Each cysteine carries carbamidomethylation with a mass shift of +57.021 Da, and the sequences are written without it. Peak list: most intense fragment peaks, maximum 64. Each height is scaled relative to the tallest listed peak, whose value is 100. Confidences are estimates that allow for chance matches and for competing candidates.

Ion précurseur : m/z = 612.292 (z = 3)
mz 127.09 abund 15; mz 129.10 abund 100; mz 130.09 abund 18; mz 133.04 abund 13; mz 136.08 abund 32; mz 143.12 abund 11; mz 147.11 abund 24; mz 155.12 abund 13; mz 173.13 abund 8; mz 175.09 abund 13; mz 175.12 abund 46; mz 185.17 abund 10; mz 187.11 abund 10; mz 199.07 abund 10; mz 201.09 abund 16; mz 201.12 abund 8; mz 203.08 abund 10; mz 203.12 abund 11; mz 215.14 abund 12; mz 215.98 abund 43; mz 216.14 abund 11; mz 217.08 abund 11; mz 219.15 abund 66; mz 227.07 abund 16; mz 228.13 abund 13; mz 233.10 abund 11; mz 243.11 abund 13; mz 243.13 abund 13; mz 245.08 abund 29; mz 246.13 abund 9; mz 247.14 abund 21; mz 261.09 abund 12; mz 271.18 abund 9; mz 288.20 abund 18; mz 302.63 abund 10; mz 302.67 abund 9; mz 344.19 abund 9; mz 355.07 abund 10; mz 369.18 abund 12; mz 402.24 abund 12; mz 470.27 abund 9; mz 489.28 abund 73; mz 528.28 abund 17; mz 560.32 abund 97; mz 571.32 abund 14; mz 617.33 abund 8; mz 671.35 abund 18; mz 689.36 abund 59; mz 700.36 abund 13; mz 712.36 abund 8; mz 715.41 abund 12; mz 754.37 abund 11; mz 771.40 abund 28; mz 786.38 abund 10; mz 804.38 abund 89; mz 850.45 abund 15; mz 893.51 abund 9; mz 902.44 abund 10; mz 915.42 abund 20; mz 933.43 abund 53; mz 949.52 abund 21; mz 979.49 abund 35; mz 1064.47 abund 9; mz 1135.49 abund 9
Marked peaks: y1 +R = 175.12, y2 +L = 288.20, y3 +N = 402.24, y4 +S = 489.28, y5 +A = 560.32, y6 +E = 689.36, y7 +D = 804.38, y8 +E = 933.43, y9 +M = 1064.47, y10 +A = 1135.49, b2 +SK = 216.14, b3 +Q = 344.19, b5 +NL = 571.32, b6 +E = 700.36, b7 +A = 771.40, b8 +M = 902.44, y2-NH3 = 271.18, y6-H2O = 671.35, y7-H2O = 786.38, y8-H2O = 915.42, b7-NH3 = 754.37, internal AM-CO = 175.09, internal EA = 201.09, internal AM = 203.08, internal LE-CO = 215.14, internal ED-CO = 217.08, internal ED-H2O = 227.07, internal NL = 228.13, internal ME-CO = 233.10, internal QN = 243.11, internal LE = 243.13, internal ED = 245.08, internal ME = 261.09
Top hit: SKQNLEAMEDEASNLR
Confidence in the match: 0.99
Alternatives: -
Chemical formula: C73H123N23O30S
Calculated monoisotopic mass: 1833.8527 Da
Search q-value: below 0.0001
Order not fixed by the main ion series: S1-K2, N4-L5

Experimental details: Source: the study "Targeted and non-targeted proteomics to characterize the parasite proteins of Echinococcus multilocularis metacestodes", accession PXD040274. Sample: Echinococcus multilocularis. Proteolysis was carried out with trypsin. Fragmentation was carried out by HCD.